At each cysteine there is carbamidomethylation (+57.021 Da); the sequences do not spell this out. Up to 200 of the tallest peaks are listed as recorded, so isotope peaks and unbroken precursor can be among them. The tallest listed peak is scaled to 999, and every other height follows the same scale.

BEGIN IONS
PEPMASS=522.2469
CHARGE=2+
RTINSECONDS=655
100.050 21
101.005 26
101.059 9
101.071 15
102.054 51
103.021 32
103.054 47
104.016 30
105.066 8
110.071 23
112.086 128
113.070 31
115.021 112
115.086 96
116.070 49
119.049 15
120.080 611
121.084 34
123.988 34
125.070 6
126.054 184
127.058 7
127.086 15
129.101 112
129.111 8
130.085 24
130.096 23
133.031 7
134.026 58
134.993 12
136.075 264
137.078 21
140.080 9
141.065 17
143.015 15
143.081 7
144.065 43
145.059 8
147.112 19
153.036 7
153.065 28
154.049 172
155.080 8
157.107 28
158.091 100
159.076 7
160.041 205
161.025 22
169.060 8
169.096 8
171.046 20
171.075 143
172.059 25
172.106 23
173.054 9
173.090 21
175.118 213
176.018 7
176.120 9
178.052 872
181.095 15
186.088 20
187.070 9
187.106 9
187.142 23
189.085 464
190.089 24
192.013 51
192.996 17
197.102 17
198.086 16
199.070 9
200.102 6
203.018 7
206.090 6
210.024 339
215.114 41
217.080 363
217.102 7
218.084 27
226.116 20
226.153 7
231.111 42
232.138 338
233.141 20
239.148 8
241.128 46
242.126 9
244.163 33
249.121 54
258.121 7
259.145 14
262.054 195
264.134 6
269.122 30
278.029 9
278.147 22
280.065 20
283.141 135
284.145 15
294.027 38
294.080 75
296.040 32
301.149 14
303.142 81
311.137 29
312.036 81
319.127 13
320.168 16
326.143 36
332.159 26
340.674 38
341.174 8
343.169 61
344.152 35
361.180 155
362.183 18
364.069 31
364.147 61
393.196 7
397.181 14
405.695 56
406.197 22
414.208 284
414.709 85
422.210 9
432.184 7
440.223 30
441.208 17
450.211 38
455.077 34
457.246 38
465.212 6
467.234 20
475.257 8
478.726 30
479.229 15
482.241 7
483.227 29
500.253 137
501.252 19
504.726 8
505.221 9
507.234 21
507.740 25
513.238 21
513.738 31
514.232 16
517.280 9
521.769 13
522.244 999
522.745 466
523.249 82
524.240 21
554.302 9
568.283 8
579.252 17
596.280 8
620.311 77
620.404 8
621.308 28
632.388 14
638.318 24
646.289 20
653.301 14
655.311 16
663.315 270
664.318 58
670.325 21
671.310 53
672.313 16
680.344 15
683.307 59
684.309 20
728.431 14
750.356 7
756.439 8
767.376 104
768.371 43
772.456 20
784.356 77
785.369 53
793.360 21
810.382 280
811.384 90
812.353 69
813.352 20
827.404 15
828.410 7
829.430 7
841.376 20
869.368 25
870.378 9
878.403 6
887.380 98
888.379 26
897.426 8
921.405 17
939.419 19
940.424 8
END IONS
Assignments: 175.118 (y1 +R) | 232.138 (y2 +G) | 361.180 (y3 +E) | 517.280 (y4 +R) | 259.145 (y4++) | 680.344 (y5 +Y) | 340.674 (y5++) | 827.404 (y6 +F) | 414.208 (y6++) | 478.726 (y7++ +E) | 217.080 (b2 +SE) | 364.147 (b3 +F) | 683.307 (b5 +YR) | 812.353 (b6 +E) | 869.368 (b7 +G) | 157.107 (y1-H2O) | 158.091 (y1-NH3) | 215.114 (y2-NH3) | 343.169 (y3-H2O) | 344.152 (y3-NH3) | 500.253 (y4-NH3) | 663.315 (y5-NH3) | 332.159 (y5-NH3++) | 810.382 (y6-NH3) | 405.695 (y6-NH3++) | 939.419 (y7-NH3) | 199.070 (b2-H2O) | 189.085 (a2) | 655.311 (a5) | 784.356 (a6) | 841.376 (a7) | 513.238 (p-H2O++) | 522.244 (p++) | 159.076 (int. EG-CO) | 169.060 (int. EG-H2O) | 187.070 (int. EG) | 283.141 (int. FY-CO) | 311.137 (int. FY) | 320.168 (int. YR) | 467.234 (int. FYR) | 596.280 (int. EFYR) | 102.054 (E immonium) | 112.086 (R-NH3 immonium) | 120.080 (F immonium) | 129.111 (R immonium) | 136.075 (Y immonium) | 121.084 (F immonium 13C) | 137.078 (Y immonium 13C) | 176.120 (y1 13C) | 190.089 (a2 13C) | 218.084 (b2 13C) | 233.141 (y2 13C) | 284.145 (int. FY-CO 13C) | 341.174 (y5++ 13C) | 362.183 (y3 13C) | 406.197 (y6-NH3++ 13C) | 414.709 (y6++ 13C) | 479.229 (y7++ 13C) | 501.252 (y4-NH3 13C) | 522.745 (p++ 13C) | 523.249 (p++ 13C2) | 664.318 (y5-NH3 13C) | 684.309 (b5 13C) | 811.384 (y6-NH3 13C) | 813.352 (b6 13C) | 828.410 (y6 13C) | 870.378 (b7 13C) | 940.424 (y7-NH3 13C)
Ranking:
1. SEFYREGR	99%
Mods: none
Formula: C45H66N14O15
Theoretical neutral mass: 1042.4832 Da
Cleavages seen: 7 of 7
From protein: Small ribosomal subunit protein uS3 (rpsC, Q9L0D4)
Organism: Streptomyces coelicolor

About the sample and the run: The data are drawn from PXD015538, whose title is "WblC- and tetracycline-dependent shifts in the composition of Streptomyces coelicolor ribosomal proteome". The specimen is from Streptomyces coelicolor A3(2). The study tests whether the antibiotic-responsive transcription factor WblC (WhiB7) changes the protein composition of ribosomes during tetracycline stress in Streptomyces coelicolor. 70S ribosome fractions from untreated wild type, tetracycline-treated wild type and tetracycline-treated ΔwblC cells were compared by label-free quantitative proteomics. For digestion, trypsin was used. Spectra were acquired by HCD fragmentation; the instrument was Q Exactive.